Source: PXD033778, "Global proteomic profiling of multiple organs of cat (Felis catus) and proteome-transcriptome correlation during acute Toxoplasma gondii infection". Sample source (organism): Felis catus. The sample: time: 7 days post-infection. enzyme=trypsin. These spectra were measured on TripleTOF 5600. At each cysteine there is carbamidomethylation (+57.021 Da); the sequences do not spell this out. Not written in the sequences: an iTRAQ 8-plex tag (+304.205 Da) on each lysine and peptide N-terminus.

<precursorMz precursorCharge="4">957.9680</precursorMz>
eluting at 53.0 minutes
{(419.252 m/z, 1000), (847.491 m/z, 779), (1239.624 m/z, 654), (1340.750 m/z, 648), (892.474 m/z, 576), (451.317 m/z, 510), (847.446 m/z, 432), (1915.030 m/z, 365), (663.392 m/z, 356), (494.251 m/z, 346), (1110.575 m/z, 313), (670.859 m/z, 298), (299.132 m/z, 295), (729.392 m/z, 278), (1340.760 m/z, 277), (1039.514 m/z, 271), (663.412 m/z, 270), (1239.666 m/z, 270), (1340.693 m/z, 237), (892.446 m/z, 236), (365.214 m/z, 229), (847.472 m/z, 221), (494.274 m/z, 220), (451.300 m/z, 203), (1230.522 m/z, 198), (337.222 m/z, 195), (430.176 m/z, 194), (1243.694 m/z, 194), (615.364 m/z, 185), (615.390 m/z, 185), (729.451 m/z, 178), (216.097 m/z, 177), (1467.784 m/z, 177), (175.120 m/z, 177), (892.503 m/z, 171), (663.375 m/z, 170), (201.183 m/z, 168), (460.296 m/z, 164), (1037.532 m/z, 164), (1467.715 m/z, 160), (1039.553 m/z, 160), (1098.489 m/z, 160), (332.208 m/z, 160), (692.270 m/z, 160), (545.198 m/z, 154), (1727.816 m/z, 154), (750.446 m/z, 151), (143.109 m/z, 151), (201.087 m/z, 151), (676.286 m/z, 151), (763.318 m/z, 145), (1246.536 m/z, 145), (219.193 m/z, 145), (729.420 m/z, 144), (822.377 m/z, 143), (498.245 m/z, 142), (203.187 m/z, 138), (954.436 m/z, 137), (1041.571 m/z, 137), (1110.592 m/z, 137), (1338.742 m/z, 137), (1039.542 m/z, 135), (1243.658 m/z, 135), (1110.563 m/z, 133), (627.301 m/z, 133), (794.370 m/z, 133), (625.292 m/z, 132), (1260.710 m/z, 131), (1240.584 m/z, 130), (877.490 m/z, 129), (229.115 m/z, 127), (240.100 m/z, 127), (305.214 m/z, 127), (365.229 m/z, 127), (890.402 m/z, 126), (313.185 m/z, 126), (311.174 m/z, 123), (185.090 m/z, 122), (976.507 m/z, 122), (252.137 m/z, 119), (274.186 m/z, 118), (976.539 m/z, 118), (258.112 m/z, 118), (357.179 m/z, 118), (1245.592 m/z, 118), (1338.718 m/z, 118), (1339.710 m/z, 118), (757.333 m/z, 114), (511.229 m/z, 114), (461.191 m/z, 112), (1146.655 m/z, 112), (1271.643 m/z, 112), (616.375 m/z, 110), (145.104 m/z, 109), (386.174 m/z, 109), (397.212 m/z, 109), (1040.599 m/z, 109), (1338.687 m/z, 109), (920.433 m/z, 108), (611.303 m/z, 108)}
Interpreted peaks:
ion	m/z
int(PSN)	299.132
whole tag	305.214
int(PVN)	311.174
y3++	332.208
int(VEQ)	357.179
b1	419.252
int(PSNM)	430.176
y1	451.317
y3	663.392
y10++	670.859
b4	729.420
y5	847.491
b5	892.474
y6	976.539
b6	1039.553
b7	1110.592
b8	1239.624
y9	1243.694
b9	1338.687
y10	1340.750
b10	1467.715
Likeliest peptide: NPVNYFAEVEQMAFDPSNMPPGIEPSPDK [secure, 99%]
PTMs: only the fixed ones
Formula: C157[13C]14H258N40[15N]2O53S2
Theoretical neutral mass: 3827.8636 Da
Mass error: -5.4 ppm
Intensity explained: 34%
Bonds covered: 14 of 28
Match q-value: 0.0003
Order not shown by the fragments: P2-N4, Q11-M19, P21-I23, P25-S26, P27-D28